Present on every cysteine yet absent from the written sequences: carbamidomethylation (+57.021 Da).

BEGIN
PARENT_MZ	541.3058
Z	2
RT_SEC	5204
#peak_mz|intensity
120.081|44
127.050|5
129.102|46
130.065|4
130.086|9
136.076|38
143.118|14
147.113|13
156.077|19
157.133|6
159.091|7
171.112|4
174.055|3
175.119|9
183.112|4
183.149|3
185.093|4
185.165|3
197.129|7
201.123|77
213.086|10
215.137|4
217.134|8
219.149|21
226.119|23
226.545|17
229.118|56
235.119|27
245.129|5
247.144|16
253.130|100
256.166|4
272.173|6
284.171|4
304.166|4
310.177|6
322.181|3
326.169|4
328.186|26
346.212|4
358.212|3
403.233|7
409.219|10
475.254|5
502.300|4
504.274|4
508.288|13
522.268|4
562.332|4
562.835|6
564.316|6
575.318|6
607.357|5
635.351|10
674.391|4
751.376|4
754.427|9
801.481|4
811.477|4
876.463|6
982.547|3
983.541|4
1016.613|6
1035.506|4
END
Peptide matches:
* DIVFVVGVPH 99%
Formula: C52H80N12O13 | Theoretical neutral mass: 1080.5968 Da | Error: +0.2 ppm | Intensity explained: 57% | Bonds covered: 7 of 9 | Source protein: DUF3798 domain-containing protein (Ferpe_1690, H9UE05) | Neutral mass: 1080.597 Da | Order not shown by the fragments: D1-I2, G7-V8
Marked peaks:
mz,ion
156.077,y_1
253.130,y_2
409.219,y_4
508.288,y_5
607.357,y_6
754.427,y_7
229.118,b_2
328.186,b_3
475.254,b_4
235.119,y_2-H2O
310.177,b_3-H2O
811.477,b_8-H2O
201.123,a_2
197.129,int VP
219.149,int VF-CO
247.144,int VF
256.166,int VVG
346.212,int VFV
403.233,int FVVG
120.081,immonium F

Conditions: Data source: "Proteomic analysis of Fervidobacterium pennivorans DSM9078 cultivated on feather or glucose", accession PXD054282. The sample was prepared from Fervidobacterium pennivorans DSM 9078. Recorded for this sample: strain: DSM 9078; genome: CP003260. Enzyme: trypsin. The instrument used was Orbitrap Exploris 480.